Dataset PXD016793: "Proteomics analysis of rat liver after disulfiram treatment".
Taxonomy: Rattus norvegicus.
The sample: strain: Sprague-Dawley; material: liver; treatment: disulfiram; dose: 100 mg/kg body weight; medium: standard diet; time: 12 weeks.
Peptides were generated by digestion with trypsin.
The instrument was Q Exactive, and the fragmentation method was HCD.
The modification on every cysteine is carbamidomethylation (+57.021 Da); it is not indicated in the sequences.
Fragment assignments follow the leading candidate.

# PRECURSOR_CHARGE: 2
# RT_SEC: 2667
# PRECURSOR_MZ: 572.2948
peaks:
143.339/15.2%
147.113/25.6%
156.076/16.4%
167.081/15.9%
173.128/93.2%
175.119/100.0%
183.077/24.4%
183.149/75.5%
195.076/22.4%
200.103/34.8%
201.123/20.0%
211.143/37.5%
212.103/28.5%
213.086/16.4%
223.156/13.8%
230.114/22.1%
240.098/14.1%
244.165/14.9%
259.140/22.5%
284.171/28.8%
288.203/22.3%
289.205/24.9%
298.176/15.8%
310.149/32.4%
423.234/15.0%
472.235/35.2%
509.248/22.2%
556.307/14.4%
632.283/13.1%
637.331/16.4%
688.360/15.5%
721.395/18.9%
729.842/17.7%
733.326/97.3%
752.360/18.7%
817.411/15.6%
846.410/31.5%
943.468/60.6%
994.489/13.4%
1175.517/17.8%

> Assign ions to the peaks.
733.326 is y(6), 173.128 is a(2), 943.468 is y(8), 472.235 is y(8)^2, 846.410 is y(7), 147.113 is y(1), 201.123 is b(2), 298.176 is b(3), 244.165 is y(2), 632.283 is y(5)

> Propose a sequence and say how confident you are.
TVPLTCNNPK (confidence 99%)